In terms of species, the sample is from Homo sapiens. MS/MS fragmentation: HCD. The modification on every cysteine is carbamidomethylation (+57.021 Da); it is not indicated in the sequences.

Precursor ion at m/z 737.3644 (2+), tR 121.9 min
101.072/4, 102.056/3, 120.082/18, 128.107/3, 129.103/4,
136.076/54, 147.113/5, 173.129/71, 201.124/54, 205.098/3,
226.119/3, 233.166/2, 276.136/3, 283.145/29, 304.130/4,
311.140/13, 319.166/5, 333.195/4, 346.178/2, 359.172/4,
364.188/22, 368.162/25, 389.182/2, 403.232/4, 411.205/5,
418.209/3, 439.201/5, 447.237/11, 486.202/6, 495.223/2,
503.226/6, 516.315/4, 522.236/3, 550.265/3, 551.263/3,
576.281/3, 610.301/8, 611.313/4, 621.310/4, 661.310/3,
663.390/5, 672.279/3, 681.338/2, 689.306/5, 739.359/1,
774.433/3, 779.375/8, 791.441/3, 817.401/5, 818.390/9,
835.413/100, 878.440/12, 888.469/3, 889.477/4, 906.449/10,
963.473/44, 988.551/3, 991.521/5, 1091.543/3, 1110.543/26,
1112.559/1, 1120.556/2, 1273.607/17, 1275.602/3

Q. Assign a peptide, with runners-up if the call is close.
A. TVYFGAPGAYNWK (prob. 0.99)

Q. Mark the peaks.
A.
120.082 immonium F
129.103 y1-H2O
136.076 immonium Y
147.113 y1
173.129 a2
201.124 b2
205.098 internal FG
226.119 internal GAP
276.136 internal FGA
283.145 internal YF-CO
311.140 internal YF
333.195 y2
346.178 b3-H2O
364.188 b3
368.162 internal YFG
389.182 internal PGAY
418.209 y7^2
439.201 internal YFGA
447.237 y3
503.226 internal PGAYN
550.265 b5-H2O
610.301 y4
621.310 b6-H2O
681.338 y5
689.306 internal PGAYNW
818.390 y7-NH3
835.413 y7
906.449 y8
963.473 y9
1110.543 y10
1273.607 y11

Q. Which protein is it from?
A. Integrin alpha-3 (ITGA3, P26006), residues 209 to 221.